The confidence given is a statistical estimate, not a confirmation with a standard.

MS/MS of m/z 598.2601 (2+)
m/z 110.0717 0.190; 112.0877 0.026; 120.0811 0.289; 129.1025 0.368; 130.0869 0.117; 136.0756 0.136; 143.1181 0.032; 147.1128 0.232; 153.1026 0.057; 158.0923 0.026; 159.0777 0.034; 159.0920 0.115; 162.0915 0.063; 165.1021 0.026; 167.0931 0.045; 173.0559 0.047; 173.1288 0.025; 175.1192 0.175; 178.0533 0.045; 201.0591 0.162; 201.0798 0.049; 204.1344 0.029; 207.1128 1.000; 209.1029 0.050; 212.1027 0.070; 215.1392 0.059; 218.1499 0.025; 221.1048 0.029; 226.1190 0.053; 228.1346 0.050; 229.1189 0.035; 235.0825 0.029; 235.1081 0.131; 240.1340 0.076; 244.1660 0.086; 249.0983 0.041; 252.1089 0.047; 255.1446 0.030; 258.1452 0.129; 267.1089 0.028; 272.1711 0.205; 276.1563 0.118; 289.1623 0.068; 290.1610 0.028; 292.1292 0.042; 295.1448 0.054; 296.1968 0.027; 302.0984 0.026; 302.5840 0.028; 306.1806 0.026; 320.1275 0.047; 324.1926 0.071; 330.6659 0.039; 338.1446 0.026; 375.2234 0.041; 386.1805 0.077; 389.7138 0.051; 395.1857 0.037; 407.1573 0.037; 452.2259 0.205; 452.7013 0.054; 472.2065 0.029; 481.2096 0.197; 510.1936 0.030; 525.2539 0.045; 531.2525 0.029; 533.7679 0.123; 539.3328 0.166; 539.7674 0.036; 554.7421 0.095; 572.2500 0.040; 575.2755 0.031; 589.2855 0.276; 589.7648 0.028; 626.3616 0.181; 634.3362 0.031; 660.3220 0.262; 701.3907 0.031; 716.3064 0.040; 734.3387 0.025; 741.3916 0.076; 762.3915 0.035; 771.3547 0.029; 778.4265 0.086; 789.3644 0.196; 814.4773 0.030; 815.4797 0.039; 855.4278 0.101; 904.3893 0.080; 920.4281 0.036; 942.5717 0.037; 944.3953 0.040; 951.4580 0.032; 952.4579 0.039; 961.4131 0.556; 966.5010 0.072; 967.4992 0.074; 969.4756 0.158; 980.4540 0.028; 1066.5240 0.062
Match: SFGDEAHYNR (99%)
Modifications: none
Theoretical neutral mass: 1194.5054 Da
Error: +0.2 ppm
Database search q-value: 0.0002
Order not shown by the fragments: none
Peaks accounted for: Imm-H at 110.0717, Imm-R-NH3 at 112.0877, Imm-F at 120.0811, Imm-Y at 136.0756, y1-NH3 at 158.0923, internal GD at 173.0559, y1 at 175.1192, a2 at 207.1128, internal AH at 209.1029, b2 at 235.1081, y2 at 289.1623, b3 at 292.1292, internal GDE at 302.0984, y5^2+ at 330.6659, internal EAH at 338.1446, y6-H2O^2+ at 386.1805, y6^2+ at 395.1857, b4 at 407.1573, y3 at 452.2259, y7^2+ at 452.7013, y8-H2O^2+ at 472.2065, y8^2+ at 481.2096, y9^2+ at 554.7421, y4 at 589.2855, y5 at 660.3220, y6-H2O at 771.3547, y6 at 789.3644, y7 at 904.3893, y8-NH3 at 944.3953, y8 at 961.4131

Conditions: Organism(s): Tenebrio molitor. Recorded for this sample: material: ovary; time: 1 days post-eclosion. Peptides were produced with trypsin as the protease. For these measurements the instrument was Q Exactive HF and fragmentation was done by HCD.